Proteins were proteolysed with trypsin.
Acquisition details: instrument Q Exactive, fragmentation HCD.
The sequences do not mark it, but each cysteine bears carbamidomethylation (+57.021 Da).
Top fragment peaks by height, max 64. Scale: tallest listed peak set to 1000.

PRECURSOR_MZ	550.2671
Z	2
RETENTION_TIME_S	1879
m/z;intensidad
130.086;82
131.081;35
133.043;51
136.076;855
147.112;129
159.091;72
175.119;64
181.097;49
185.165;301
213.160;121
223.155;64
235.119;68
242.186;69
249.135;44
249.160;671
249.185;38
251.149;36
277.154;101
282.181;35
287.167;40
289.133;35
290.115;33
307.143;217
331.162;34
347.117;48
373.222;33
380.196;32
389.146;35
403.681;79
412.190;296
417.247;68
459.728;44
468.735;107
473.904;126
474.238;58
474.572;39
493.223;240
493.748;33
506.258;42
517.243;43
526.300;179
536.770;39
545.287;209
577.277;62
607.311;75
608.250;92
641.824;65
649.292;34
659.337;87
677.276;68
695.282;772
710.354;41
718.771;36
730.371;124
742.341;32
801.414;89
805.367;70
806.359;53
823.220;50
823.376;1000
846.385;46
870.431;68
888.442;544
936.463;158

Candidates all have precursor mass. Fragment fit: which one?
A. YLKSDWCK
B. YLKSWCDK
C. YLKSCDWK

Candidate A: YLKSDWCK.

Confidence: 99%
Peak labels:
130.086,y1-NH3
133.043,imm. C(cam)
136.076,imm. Y
147.112,y1
159.091,imm. W
242.186,int LK
249.160,a2
277.154,b2
289.133,y2-H2O
290.115,y2-NH3
307.143,y2
331.162,int KSD
347.117,int WC
389.146,int SDW
403.681,y6-NH3++
412.190,y6++
459.728,y7-H2O++
468.735,y7++
493.223,y3
517.243,int KSDW
607.311,b5
608.250,y4
677.276,y5-H2O
695.282,y5
805.367,y6-H2O
806.359,y6-NH3
823.376,y6
936.463,y7